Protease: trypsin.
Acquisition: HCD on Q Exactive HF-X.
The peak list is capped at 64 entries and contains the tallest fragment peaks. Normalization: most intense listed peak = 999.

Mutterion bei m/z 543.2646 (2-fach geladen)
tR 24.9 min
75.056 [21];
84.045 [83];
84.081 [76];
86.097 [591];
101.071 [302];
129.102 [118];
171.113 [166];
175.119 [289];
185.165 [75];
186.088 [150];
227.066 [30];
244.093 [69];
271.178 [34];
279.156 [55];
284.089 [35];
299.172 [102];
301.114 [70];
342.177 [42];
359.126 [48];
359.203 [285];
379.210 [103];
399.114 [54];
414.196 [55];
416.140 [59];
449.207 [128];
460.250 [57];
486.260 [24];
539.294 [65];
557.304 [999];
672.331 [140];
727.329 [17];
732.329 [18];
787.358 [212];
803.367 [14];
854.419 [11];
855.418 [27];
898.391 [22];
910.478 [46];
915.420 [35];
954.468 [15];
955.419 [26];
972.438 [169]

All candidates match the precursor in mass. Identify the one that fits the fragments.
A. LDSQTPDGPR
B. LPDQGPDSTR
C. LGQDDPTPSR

C fits best.

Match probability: 99%
Peaks accounted for:
557.304  y5
86.097  imm(L/I)
101.071  imm(Q)
175.119  y1
359.203  y3
787.358  y7
972.438  y9
171.113  b2
186.088  int. GQ
672.331  y6
449.207  y8-H2O 2+
299.172  b3
84.045  imm(Q-NH3)
301.114  int. GQD
244.093  int. QD
539.294  y5-H2O
416.140  int. GQDD
460.250  y4
414.196  b4
279.156  y5 2+
342.177  y3-NH3
915.420  y8
271.178  a3
955.419  y9-NH3
898.391  y8-NH3
727.329  b7